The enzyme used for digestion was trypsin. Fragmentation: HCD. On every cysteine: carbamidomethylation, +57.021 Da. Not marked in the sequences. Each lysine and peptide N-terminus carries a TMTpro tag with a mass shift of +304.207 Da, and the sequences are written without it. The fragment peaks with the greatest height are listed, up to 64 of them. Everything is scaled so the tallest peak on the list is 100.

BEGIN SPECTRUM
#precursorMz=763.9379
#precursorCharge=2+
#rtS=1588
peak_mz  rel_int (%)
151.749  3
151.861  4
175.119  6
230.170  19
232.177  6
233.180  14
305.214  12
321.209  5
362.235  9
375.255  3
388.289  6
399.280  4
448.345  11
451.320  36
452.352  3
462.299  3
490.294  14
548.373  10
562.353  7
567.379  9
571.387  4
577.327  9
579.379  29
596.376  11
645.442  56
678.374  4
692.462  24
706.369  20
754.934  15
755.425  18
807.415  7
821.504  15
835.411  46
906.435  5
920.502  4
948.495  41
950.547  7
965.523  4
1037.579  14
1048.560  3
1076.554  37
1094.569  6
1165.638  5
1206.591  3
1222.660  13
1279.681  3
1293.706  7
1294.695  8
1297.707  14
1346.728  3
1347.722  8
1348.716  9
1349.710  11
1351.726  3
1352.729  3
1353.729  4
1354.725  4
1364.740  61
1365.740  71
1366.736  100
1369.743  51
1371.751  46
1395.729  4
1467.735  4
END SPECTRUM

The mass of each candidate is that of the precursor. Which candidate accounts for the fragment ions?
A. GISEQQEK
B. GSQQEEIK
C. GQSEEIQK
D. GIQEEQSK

C = GQSEEIQK. Tally of matched b and y ions: 6 for A, 6 for B, 14 for C and 4 for D.

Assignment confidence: 0.99
Fragment assignments:
mz,ion
835.41,b5+
948.50,b6+
1076.55,b7+
451.32,y1+
579.38,y2+
692.46,y3+
706.37,b4+
755.43,precursor-NH3++
821.50,y4+
754.93,precursor-H2O++
1037.58,y6+
490.29,b2+
305.21,intact tag
577.33,b3+
362.24,b1+
807.42,a5+
950.55,y5+
562.35,y2-NH3+
1165.64,y7+
678.37,a4+
920.50,a6+
462.30,a2+
1048.56,a7+